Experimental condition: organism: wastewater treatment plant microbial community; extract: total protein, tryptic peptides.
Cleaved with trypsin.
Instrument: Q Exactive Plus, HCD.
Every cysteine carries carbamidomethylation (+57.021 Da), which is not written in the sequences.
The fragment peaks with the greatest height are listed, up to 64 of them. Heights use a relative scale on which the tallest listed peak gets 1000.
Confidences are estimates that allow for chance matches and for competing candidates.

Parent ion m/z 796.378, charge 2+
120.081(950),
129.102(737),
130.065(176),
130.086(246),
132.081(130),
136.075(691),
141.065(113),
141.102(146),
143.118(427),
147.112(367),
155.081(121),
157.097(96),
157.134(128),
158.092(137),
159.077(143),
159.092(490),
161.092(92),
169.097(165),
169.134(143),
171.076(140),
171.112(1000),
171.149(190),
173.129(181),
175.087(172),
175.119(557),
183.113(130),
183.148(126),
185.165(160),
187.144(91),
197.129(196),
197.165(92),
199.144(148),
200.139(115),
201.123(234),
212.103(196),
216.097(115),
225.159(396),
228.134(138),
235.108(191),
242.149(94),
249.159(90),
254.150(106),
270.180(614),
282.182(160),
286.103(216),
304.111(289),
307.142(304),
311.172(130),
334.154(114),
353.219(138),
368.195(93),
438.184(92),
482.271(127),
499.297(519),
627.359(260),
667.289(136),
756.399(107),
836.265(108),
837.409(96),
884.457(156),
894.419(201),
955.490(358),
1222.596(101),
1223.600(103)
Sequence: TSDFWAQEQPNLR (confident, 99%)
PTMs: none | Formula: C70H102N20O23 | Calculated mass: 1590.7427 Da | Matched intensity: 30% | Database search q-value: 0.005
What each peak is:
175.119,y1
499.297,y4
627.359,y5
756.399,y6
884.457,y7
955.490,y8
304.111,b3
158.092,y1-NH3
482.271,y4-NH3
171.076,b2-H2O
286.103,b3-H2O
161.092,a2
120.081,Imm-F
159.092,Imm-W